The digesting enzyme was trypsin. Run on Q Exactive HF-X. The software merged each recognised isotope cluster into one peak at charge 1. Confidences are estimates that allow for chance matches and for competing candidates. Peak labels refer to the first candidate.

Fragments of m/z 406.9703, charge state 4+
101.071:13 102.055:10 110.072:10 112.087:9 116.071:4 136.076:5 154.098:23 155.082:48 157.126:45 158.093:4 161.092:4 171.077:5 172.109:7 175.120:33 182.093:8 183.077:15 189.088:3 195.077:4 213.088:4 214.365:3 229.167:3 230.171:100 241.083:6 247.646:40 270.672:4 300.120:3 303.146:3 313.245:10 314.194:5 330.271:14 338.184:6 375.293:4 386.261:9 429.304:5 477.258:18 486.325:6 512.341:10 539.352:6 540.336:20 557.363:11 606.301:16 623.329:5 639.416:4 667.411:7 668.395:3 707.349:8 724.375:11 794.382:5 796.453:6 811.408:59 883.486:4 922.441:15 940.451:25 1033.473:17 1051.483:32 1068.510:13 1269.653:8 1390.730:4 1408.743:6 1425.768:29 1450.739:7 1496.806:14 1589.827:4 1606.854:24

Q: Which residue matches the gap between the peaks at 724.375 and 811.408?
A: The two peaks differ by 87.033; this matches serine (S), residue mass 87.032.

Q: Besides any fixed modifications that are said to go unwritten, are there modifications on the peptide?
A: Yes, it bears a TMT 6/10/11-plex tag on K3.

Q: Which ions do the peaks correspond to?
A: {"101.071": "a1", "102.055": "Imm-E", "112.087": "Imm-R-17", "136.076": "Imm-Y", "158.093": "y1-17", "161.092": "int(ST-28)", "171.077": "int(ST-18)", "172.109": "a2", "175.120": "y1", "182.093": "b2-18", "183.077": "b2-17", "189.088": "int(ST)", "230.171": "tag ion", "247.646": "y3^2+", "270.672": "b3-17^2+", "314.194": "y2-17", "429.304": "int(AK(tmt))", "477.258": "y3-17", "486.325": "int(K(tmt)Q)", "539.352": "b3-18", "540.336": "b3-17", "557.363": "b3", "606.301": "y4-17", "623.329": "y4", "667.411": "b4-18", "668.395": "b4-17", "707.349": "y5-17", "724.375": "y5", "794.382": "y6-17", "796.453": "b5-18", "811.408": "y6", "883.486": "b6-18", "922.441": "y7-18", "940.451": "y7", "1051.483": "y8-17", "1068.510": "y8", "1408.743": "y9-17", "1425.768": "y9", "1496.806": "y10"}

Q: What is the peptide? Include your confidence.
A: QAK(tmt)QESTEYRR
Assignment confidence: secure, 99%
Other possibilities: nothing close